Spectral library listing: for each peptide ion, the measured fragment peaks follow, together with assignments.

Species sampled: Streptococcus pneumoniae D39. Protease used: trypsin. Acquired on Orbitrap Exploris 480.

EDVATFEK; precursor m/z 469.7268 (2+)
102.0548 = 17 "a1", 120.0808 = 18 "F immonium", 129.1022 = 13 "y1-H2O", 130.0860 = 14 "y1-NH3", 136.0755 = 11,
143.1182 = 4, 147.1125 = 25 "y1", 155.0817 = 5 "int AT-H2O", 173.0926 = 7 "int AT", 181.0607 = 13,
187.1080 = 6, 199.0711 = 17, 217.0808 = 11 "a2", 221.1279 = 9 "int TF-CO", 227.0661 = 21 "b2-H2O",
240.1349 = 7, 245.0764 = 21 "b2", 249.1231 = 17 "int TF", 258.1443 = 22 "y2-H2O", 272.1610 = 4 "int VAT",
276.1554 = 25 "y2", 277.1192 = 8 "int FE", 280.1272 = 7, 298.1398 = 22, 302.1511 = 9,
326.1347 = 21 "b3-H2O", 378.1653 = 4 "int TFE", 397.1724 = 5 "b4-H2O", 416.8576 = 9, 423.2227 = 32 "y3",
434.8714 = 5, 449.2058 = 6 "int ATFE", 451.8065 = 7, 480.2112 = 5, 506.2621 = 5 "y4-H2O",
524.2709 = 56 "y4", 577.2977 = 23 "y5-H2O", 595.3077 = 100 "y5", 694.3762 = 23 "y6", 809.3968 = 9 "y7"
Certainty: confident, 99%

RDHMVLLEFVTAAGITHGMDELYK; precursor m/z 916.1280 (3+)
227.3959 = 17, 310.1756 = 21 "y2", 320.1545 = 14 "b5++", 376.6970 = 20 "b6++", 433.2396 = 14 "b7++",
487.2469 = 12, 496.7330 = 14 "y8++", 497.2286 = 11, 497.7616 = 100 "b8++", 547.2599 = 10 "y9++",
571.2926 = 51 "b9++", 620.8311 = 26 "b10++", 639.2979 = 21 "b5", 662.3447 = 51 "b11-H2O++", 671.3568 = 15 "b11++",
697.8655 = 15 "b12-H2O++", 698.3638 = 15 "b12-NH3++", 752.3870 = 21 "b6", 753.8620 = 10 "y14++", 855.3847 = 40 "y7",
865.4730 = 13 "b7", 992.4562 = 23 "y8", 994.5171 = 50 "b8", 1093.5105 = 39 "y9", 1098.0317 = 14 "b20++",
1141.5831 = 26 "b9", 1144.5367 = 15, 1163.0658 = 27, 1212.6630 = 18 "a10", 1219.1088 = 13 "b22++",
1219.5852 = 12, 1240.6578 = 29 "b10", 1241.6405 = 12, 1263.5985 = 40 "y11", 1334.6545 = 33 "y12",
1335.6320 = 13, 1405.6870 = 24 "y13", 1483.7803 = 10 "b13", 1506.7281 = 28 "y14", 1541.8408 = 10
Certainty: confident, 99%